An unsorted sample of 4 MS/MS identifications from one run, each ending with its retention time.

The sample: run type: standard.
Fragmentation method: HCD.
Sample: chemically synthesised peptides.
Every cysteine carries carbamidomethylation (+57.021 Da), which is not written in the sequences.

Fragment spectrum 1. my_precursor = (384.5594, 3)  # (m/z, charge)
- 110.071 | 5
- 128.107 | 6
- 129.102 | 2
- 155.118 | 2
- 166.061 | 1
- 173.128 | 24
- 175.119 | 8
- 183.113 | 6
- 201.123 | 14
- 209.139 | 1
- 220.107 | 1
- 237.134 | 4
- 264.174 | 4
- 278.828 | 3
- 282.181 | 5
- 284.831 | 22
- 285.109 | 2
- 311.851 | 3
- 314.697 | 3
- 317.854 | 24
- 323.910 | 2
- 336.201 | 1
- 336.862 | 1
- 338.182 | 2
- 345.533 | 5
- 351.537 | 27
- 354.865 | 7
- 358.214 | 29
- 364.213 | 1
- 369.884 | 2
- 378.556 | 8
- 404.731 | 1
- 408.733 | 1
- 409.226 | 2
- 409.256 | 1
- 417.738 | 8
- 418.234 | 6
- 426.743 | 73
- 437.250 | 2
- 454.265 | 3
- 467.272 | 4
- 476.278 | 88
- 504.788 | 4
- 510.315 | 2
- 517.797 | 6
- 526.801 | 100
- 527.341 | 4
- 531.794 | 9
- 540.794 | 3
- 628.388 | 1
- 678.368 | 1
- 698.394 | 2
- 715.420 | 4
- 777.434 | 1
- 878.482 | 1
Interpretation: VTVHSTPVRR
Confidence: 0.99
Next best: nothing close
Labelled peaks: 110.071 [H immonium], 173.128 [a2], 175.119 [y1], 183.113 [b2-H2O], 201.123 [b2], 209.139 [int(VH-CO)], 237.134 [int(VH)], 264.174 [y4++], 282.181 [b3-H2O], 284.831 [y7+++], 314.697 [y5++], 317.854 [y8+++], 338.182 [int(TVH)], 351.537 [y9+++], 358.214 [y6++], 378.556 [precursor-H2O+++], 409.256 [a4], 417.738 [y7-H2O++], 418.234 [y7-NH3++], 426.743 [y7++], 437.250 [b4], 467.272 [y8-H2O++], 476.278 [y8++], 510.315 [y4-NH3], 517.797 [y9-H2O++], 526.801 [y9++], 527.341 [y4], 628.388 [y5], 698.394 [y6-NH3], 715.420 [y6]
tR = 13.1 min

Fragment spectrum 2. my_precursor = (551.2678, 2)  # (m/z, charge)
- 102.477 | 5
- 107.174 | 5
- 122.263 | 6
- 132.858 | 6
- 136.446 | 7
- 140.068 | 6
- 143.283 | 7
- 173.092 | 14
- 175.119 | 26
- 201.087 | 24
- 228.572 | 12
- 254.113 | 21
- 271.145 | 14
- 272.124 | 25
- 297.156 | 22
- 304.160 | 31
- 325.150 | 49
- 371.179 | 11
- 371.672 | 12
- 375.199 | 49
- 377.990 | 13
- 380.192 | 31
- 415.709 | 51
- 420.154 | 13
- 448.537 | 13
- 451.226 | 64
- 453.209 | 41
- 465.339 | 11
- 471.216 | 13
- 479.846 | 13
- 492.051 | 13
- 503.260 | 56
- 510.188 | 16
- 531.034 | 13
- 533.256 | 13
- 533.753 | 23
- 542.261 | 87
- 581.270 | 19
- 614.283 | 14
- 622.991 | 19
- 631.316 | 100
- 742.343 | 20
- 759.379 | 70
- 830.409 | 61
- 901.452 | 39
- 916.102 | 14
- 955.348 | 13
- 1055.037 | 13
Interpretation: EAAAQQQAER
Confidence: 0.99
Next best: nothing close
Labelled peaks: 173.092 [a2], 175.119 [y1], 201.087 [b2], 254.113 [b3-H2O], 272.124 [b3], 304.160 [y2], 325.150 [b4-H2O], 371.179 [y6-H2O++], 371.672 [y6-NH3++], 375.199 [y3], 380.192 [y6++], 415.709 [y7++], 451.226 [y8++], 453.209 [b5-H2O], 471.216 [b5], 503.260 [y4], 542.261 [precursor-H2O++], 581.270 [b6-H2O], 614.283 [y5-NH3], 631.316 [y5], 742.343 [y6-NH3], 759.379 [y6], 830.409 [y7], 901.452 [y8]
tR = 11.9 min

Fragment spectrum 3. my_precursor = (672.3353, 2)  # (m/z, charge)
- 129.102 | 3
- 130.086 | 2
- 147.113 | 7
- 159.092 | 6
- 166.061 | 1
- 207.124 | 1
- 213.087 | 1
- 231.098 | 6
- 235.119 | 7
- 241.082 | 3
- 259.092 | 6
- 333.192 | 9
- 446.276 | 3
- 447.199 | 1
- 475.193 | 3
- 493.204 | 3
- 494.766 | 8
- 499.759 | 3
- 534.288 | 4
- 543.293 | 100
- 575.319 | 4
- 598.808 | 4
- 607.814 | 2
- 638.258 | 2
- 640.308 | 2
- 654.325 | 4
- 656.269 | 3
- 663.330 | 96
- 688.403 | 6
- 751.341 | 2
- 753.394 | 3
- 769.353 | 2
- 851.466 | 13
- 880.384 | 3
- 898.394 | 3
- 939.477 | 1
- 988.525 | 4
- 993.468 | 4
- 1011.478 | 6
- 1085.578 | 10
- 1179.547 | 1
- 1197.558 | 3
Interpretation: EEPHYIEIWK
Confidence: 0.99
Next best: nothing close
Labelled peaks: 129.102 [y1-H2O], 130.086 [y1-NH3], 147.113 [y1], 159.092 [W immonium], 207.124 [int(PH-CO)], 231.098 [a2], 235.119 [int(PH)], 241.082 [b2-H2O], 259.092 [b2], 333.192 [y2], 446.276 [y3], 475.193 [b4-H2O], 493.204 [b4], 494.766 [y7++], 534.288 [y8-H2O++], 543.293 [y8++], 575.319 [y4], 598.808 [y9-H2O++], 607.814 [y9++], 638.258 [b5-H2O], 640.308 [int(PHYIE)], 656.269 [b5], 663.330 [precursor-H2O++], 688.403 [y5], 751.341 [b6-H2O], 753.394 [int(PHYIEI)], 769.353 [b6], 851.466 [y6], 880.384 [b7-H2O], 898.394 [b7], 988.525 [y7], 993.468 [b8-H2O], 1011.478 [b8], 1085.578 [y8], 1179.547 [b9-H2O], 1197.558 [b9]
tR = 36.2 min

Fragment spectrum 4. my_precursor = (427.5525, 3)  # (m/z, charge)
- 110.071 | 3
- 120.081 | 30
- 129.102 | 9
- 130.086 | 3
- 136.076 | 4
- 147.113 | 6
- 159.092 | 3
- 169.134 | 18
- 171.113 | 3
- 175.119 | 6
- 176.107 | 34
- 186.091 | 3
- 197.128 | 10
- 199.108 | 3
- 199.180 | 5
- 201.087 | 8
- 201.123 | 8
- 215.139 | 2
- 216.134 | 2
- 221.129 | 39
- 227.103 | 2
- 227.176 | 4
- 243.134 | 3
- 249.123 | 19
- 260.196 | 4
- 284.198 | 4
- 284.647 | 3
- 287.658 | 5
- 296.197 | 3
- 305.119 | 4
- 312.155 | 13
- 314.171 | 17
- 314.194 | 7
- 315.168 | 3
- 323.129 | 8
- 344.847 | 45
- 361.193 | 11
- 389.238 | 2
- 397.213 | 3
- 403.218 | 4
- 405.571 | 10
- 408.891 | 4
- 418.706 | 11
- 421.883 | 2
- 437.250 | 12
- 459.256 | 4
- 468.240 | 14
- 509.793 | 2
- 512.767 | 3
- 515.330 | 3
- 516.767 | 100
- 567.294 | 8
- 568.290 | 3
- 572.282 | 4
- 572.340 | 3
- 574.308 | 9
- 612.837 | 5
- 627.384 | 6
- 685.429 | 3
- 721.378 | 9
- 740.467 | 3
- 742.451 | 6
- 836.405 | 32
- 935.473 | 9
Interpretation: FTPVDFHYVR
Confidence: 0.99
Next best: nothing close
Labelled peaks: 110.071 [H immonium], 120.081 [F immonium], 136.076 [Y immonium], 169.134 [int(PV-CO)], 171.113 [int(TP-CO)], 175.119 [y1], 197.128 [int(PV)], 199.108 [int(TP)], 221.129 [a2], 249.123 [b2], 287.658 [y4++], 312.155 [int(PVD)], 344.847 [y8+++], 361.193 [y5++], 418.706 [y6++], 437.250 [y3], 468.240 [y7++], 516.767 [y8++], 567.294 [y9++], 574.308 [y4], 721.378 [y5], 836.405 [y6], 935.473 [y7]
tR = 34.6 min